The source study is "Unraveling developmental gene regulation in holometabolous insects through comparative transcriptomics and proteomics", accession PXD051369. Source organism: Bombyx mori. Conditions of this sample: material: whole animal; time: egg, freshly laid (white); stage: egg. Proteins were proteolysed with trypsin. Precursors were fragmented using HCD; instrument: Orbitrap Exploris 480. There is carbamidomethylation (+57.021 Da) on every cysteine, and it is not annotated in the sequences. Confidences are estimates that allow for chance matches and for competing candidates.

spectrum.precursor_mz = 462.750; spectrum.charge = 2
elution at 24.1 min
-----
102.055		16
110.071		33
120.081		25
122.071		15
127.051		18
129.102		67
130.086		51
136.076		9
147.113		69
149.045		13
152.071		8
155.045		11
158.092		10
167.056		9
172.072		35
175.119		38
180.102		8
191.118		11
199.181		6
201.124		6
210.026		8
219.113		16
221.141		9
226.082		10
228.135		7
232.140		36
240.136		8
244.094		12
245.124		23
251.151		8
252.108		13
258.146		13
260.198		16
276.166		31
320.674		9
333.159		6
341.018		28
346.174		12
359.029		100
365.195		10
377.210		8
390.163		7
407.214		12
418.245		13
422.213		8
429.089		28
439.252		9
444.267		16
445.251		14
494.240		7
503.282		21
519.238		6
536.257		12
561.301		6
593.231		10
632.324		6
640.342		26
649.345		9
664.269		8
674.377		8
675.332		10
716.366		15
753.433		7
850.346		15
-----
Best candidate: GNLHNLEK
Assignment confidence: 0.99
Calculated mass: 923.4825 Da
Explained intensity: 35%
Order not shown by the fragments: G1-N2
Fragment matches:
-----
102.055		16 (Imm-E)
110.071		33 (Imm-H)
120.081		25 (unassigned)
122.071		15 (unassigned)
127.051		18 (unassigned)
129.102		67 (y1-H2O)
130.086		51 (y1-NH3)
136.076		9 (unassigned)
147.113		69 (y1)
149.045		13 (unassigned)
152.071		8 (unassigned)
155.045		11 (b2-NH3)
158.092		10 (unassigned)
167.056		9 (unassigned)
172.072		35 (b2)
175.119		38 (unassigned)
180.102		8 (unassigned)
191.118		11 (unassigned)
199.181		6 (unassigned)
201.124		6 (unassigned)
210.026		8 (unassigned)
219.113		16 (unassigned)
221.141		9 (unassigned)
226.082		10 (unassigned)
228.135		7 (unassigned)
232.140		36 (unassigned)
240.136		8 (unassigned)
244.094		12 (unassigned)
245.124		23 (unassigned)
251.151		8 (unassigned)
252.108		13 (unassigned)
258.146		13 (y2-H2O)
260.198		16 (unassigned)
276.166		31 (unassigned)
320.674		9 (y5^2+)
333.159		6 (unassigned)
341.018		28 (unassigned)
346.174		12 (unassigned)
359.029		100 (unassigned)
365.195		10 (int NLH)
377.210		8 (unassigned)
390.163		7 (unassigned)
407.214		12 (unassigned)
418.245		13 (unassigned)
422.213		8 (b4)
429.089		28 (unassigned)
439.252		9 (unassigned)
444.267		16 (unassigned)
445.251		14 (unassigned)
494.240		7 (unassigned)
503.282		21 (y4)
519.238		6 (unassigned)
536.257		12 (b5)
561.301		6 (unassigned)
593.231		10 (unassigned)
632.324		6 (unassigned)
640.342		26 (y5)
649.345		9 (b6)
664.269		8 (unassigned)
674.377		8 (unassigned)
675.332		10 (unassigned)
716.366		15 (unassigned)
753.433		7 (unassigned)
850.346		15 (unassigned)
-----